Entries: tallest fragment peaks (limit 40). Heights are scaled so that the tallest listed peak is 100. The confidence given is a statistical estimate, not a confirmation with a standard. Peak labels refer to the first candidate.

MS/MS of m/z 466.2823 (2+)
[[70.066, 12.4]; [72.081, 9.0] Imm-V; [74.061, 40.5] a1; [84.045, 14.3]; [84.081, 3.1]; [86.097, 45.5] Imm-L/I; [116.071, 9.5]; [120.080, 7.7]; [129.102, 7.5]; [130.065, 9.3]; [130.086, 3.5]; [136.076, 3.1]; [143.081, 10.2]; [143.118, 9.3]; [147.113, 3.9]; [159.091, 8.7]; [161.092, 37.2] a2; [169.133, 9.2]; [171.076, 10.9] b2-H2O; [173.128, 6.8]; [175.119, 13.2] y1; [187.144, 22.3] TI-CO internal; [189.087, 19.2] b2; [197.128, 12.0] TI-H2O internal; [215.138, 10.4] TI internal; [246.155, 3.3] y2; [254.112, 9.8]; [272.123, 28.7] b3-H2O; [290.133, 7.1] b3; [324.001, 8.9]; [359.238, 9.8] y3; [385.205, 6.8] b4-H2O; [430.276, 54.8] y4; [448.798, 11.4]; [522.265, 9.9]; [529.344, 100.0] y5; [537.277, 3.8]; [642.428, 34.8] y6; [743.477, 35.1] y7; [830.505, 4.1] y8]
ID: TSTIVALAR
Confidence: 0.99
Molecular formula: C40H74N12O13 | Calculated monoisotopic mass: 930.5498 Da | Species: Saccharomyces cerevisiae | Observed mass: 930.550 Da

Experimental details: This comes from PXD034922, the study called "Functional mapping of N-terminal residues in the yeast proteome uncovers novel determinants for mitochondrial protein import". Sample source (organism): Saccharomyces cerevisiae. Recorded for this sample: strain: BY4741; material: cells; genotype: ARD1-protein A tagged; treatment: bait Ard1p (NatA); extract: IgG affinity purification of translating ribosomes (sel-TRAP). The sample was digested using trypsin. Acquired on Q Exactive with HCD.